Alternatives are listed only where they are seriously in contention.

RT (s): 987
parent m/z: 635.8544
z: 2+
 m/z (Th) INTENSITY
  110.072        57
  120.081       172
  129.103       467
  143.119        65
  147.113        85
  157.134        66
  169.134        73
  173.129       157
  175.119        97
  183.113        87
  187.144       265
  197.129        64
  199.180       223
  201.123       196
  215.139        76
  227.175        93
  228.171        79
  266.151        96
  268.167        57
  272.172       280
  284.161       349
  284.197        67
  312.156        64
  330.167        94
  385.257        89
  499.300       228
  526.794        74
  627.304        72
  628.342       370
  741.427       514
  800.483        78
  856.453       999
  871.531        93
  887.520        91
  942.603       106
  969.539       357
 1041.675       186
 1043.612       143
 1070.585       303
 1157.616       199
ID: ISTLDLENLPR
Estimated confidence: very strong, 99%
Formula: C55H95N15O19; Calculated mass: 1269.6929 Da; Precursor mass error: +1.1 ppm; Intensity explained: 67%; Residues the ladder does not order: none
Labelled peaks: y1 175.12 | y2 272.17 | y3 385.26 | y4 499.30 | y5 628.34 | y6 741.43 | y7 856.45 | y8 969.54 | y9 1070.59 | y10 1157.62 | b2 201.12 | y9-H2O^2 526.79 | b2-H2O 183.11 | b3-H2O 284.16 | a2 173.13 | TL-CO internal 187.14 | TL-H2O internal 197.13 | TL internal 215.14 | TLD-H2O internal 312.16 | TLD internal 330.17

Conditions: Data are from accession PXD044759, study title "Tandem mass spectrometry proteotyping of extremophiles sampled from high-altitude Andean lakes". Environmental isolates cultivated from high-altitude Andean lakes were identified by tandem mass spectrometry proteotyping and compared with 16S rRNA gene sequencing. This dataset holds the shotgun proteome of isolate SS13, a potential new genus related to Chromatiaceae/Alteromonadaceae, searched against a Rheinheimera pan-proteome and its own genome-derived database. Conditions of this sample: organism: unclassified Chromatiaceae bacterium; strain: isolate SS13; material: cells. Proteins were proteolysed with trypsin. Instrument | Q Exactive HF.